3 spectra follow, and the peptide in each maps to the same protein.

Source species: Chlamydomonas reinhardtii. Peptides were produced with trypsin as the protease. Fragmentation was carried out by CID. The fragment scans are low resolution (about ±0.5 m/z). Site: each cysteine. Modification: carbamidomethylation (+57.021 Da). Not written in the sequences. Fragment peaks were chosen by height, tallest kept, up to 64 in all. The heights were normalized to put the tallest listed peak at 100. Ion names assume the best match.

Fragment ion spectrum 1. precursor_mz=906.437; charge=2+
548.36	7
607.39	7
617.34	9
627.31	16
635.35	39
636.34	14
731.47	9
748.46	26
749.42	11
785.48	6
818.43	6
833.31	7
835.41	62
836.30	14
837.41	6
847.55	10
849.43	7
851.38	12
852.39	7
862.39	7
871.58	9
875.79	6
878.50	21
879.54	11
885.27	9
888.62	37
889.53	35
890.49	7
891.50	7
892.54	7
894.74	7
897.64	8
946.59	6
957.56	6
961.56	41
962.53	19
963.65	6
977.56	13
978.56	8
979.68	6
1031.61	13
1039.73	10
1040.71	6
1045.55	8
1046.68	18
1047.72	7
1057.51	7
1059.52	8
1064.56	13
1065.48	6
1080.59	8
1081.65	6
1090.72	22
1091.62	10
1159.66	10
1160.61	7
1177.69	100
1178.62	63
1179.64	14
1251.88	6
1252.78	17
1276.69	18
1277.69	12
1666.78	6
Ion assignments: 548.36 (y4) | 607.39 (a5) | 617.34 (b5-H2O or y5-H2O) | 635.35 (y5 or b5) | 731.47 (y6-NH3) | 748.46 (y6) | 749.42 (y6 iso1) | 833.31 (b7-H2O) | 847.55 (y7) | 851.38 (b7) | 852.39 (b7 iso1) | 897.64 (parent-H2O(2+)) | 961.56 (y9) | 962.53 (y9 iso1) | 1064.56 (b10) | 1065.48 (b10 iso1) | 1090.72 (y10) | 1091.62 (y10 iso1) | 1159.66 (y11-H2O or b11-H2O) | 1177.69 (y11) | 1178.62 (y11 iso1) | 1276.69 (y12) | 1277.69 (y12 iso1)
Proposed sequence: WSDFVSEGGVLSQLCK
Estimated probability: 99%

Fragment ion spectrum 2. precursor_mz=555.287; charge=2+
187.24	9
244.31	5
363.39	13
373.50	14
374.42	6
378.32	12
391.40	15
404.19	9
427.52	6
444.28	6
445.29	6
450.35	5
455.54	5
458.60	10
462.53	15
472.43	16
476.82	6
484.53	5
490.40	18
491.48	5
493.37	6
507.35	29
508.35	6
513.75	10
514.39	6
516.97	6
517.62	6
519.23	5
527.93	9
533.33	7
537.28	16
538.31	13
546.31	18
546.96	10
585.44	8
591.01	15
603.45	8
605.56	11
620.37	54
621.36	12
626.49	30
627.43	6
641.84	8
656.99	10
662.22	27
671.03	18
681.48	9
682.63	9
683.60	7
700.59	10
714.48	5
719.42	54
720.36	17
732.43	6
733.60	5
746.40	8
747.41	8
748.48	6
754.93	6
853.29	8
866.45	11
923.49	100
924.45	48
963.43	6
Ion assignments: 187.24 (b2) | 244.31 (b3) | 363.39 (a4) | 378.32 (y3) | 391.40 (b4) | 462.53 (y8(2+)) | 472.43 (b5-H2O) | 490.40 (b5) | 491.48 (b5 iso1) | 507.35 (y4) | 508.35 (y4 iso1) | 546.31 (parent-H2O(2+)) | 585.44 (b6-H2O) | 603.45 (b6) | 620.37 (y5) | 621.36 (y5 iso1) | 714.48 (b7-H2O) | 719.42 (y6) | 720.36 (y6 iso1) | 732.43 (b7) | 866.45 (y7) | 923.49 (y8) | 924.45 (y8 iso1) | 963.43 (b9)
Proposed sequence: SVGFVLEACK
Estimated probability: 99%

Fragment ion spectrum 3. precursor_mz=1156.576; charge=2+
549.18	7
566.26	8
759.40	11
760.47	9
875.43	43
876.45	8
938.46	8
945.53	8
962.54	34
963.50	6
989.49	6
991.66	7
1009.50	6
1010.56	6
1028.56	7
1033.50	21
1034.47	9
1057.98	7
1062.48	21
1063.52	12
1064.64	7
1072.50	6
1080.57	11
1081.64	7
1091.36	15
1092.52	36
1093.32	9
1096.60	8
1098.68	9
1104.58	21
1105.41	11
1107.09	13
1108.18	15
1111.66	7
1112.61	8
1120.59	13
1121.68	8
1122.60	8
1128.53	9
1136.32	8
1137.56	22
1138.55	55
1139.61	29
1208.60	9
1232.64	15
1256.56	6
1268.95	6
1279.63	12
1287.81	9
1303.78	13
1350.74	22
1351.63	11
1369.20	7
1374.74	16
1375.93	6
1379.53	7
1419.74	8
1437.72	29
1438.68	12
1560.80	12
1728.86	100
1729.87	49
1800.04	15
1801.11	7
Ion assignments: 566.26 (b8-H2O) | 875.43 (y8) | 876.45 (y8 iso1) | 938.46 (b12) | 945.53 (y9-NH3) | 962.54 (y9) | 963.50 (y9 iso1) | 1009.50 (b13) | 1028.56 (y22(2+)) | 1033.50 (y10) | 1034.47 (y10 iso1) | 1062.48 (b14-H2O) | 1080.57 (b14) | 1081.64 (b14 iso1) | 1104.58 (y11) | 1105.41 (y11 iso1) | 1128.53 (y25(2+)) | 1208.60 (b15) | 1232.64 (y12) | 1279.63 (b16) | 1303.78 (y13) | 1350.74 (b17) | 1351.63 (b17 iso1) | 1374.74 (y14) | 1375.93 (y14 iso1) | 1419.74 (b18-H2O) | 1437.72 (b18) | 1438.68 (b18 iso1) | 1560.80 (y16) | 1728.86 (y18) | 1729.87 (y18 iso1) | 1800.04 (y19) | 1801.11 (y19 iso1)
Proposed sequence: GGAAGQAAPAGEAAQAASPQTSTLTK
Estimated probability: 99%

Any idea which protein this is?
Flagellar associated protein (CHLRE_12g486550v5, A0A2K3D2F0).

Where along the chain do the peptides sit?
GGAAGQAAPAGEAAQAASPQTSTLTK (57-82), SVGFVLEACK (463-472), WSDFVSEGGVLSQLCK (501-516).

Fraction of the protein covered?
52 of 571 residues (9%).